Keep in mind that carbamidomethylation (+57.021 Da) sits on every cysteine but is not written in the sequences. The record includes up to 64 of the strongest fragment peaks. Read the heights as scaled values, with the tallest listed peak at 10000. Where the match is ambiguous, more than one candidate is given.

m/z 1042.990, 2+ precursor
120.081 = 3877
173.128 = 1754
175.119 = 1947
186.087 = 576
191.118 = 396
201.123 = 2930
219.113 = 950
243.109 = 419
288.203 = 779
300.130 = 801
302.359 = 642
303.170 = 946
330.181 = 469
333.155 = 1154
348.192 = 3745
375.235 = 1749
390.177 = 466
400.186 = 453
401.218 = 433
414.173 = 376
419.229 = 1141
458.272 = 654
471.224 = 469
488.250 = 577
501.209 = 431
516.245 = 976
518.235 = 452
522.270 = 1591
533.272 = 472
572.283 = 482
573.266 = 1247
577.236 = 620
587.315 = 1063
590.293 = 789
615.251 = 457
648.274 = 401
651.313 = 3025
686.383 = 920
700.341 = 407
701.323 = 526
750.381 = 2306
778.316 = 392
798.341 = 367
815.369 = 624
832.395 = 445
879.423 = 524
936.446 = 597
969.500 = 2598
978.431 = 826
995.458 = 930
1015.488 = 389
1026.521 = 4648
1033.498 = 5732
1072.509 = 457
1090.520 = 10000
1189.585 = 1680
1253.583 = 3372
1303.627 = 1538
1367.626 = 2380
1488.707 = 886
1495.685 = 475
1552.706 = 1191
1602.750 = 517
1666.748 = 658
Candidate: SLFANGQNYGPGEVEM[Oxidation]SLR (99%)
Mods: oxidation on M16
Matched intensity: 93%
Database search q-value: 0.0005
Peak identities:
- 120.08: F immonium
- 173.13: a2
- 175.12: y1
- 186.09: internal AN
- 191.12: internal FA-CO
- 201.12: b2
- 219.11: internal FA
- 243.11: internal QN
- 288.20: y2
- 300.13: internal NGQ
- 330.18: b3-H2O
- 333.16: internal FAN
- 348.19: b3
- 375.24: y3
- 390.18: internal FANG
- 401.22: b4-H2O
- 414.17: internal NGQN
- 419.23: b4
- 458.27: y4-CH4SO
- 516.25: b5-NH3
- 522.27: y4
- 533.27: b5
- 572.28: b6-H2O
- 573.27: b6-NH3
- 587.32: y5-CH4SO
- 590.29: b6
- 651.31: y5
- 686.38: y6-CH4SO
- 700.34: b7-H2O
- 701.32: b7-NH3
- 750.38: y6
- 815.37: b8-NH3
- 832.40: b8
- 879.42: y7
- 936.45: y8
- 969.50: y9-CH4SO
- 978.43: b9-NH3
- 995.46: b9
- 1015.49: y9-H2O
- 1026.52: y10-CH4SO
- 1033.50: y9
- 1072.51: y10-H2O
- 1090.52: y10
- 1189.59: y11-CH4SO
- 1253.58: y11
- 1303.63: y12-CH4SO
- 1367.63: y12
- 1488.71: y14-CH4SO
- 1495.69: y13
- 1552.71: y14
- 1602.75: y15-CH4SO
- 1666.75: y15

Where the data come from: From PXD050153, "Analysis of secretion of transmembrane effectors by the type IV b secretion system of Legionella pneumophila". Sample from Legionella pneumophila. Digestion: trypsin. The instrument in this experiment was Q Exactive; ions were fragmented by HCD.